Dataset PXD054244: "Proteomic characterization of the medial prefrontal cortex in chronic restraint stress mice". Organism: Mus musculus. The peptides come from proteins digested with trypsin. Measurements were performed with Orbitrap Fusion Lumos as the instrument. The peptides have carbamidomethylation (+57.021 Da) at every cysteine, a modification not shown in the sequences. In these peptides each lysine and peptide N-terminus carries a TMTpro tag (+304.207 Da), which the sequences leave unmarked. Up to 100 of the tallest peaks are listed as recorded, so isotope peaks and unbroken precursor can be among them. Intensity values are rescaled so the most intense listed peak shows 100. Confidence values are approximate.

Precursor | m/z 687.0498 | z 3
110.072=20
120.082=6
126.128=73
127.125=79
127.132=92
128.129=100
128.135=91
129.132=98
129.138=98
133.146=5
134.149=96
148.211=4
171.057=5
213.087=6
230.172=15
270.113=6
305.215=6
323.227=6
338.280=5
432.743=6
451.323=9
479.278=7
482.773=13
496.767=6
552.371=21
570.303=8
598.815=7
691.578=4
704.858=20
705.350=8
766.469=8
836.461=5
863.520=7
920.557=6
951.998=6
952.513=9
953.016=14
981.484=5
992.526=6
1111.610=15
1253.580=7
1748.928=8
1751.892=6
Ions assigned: 451.323 (y1) | 552.371 (y2) | 766.469 (y4) | 863.520 (y5) | 432.743 (b5 2+) | 992.526 (b6) | 496.767 (b6 2+) | 570.303 (b7 2+) | 598.815 (b8 2+) | 704.858 (b10 2+) | 120.082 (immonium F) | 305.215 (cleaved tag) | 126.128 (tag reporter) | 127.125 (tag reporter) | 127.132 (tag reporter) | 128.129 (tag reporter) | 128.135 (tag reporter) | 129.132 (tag reporter) | 129.138 (tag reporter) | 133.146 (tag reporter) | 134.149 (tag reporter)
First choice: RGVSCQFGPDVTK (confidence 0.99)
PTMs: only the fixed ones
Calculated monoisotopic mass: 2058.1177 Da
Precursor error: +4.8 ppm
Share of listed intensity explained: 82%
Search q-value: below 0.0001
Protein match: Serine/threonine-protein phosphatase 5 (Ppp5c, Q60676)
Organism: Mus musculus
Precursor neutral mass: 2058.128 Da
Order taken from the database: R1-C5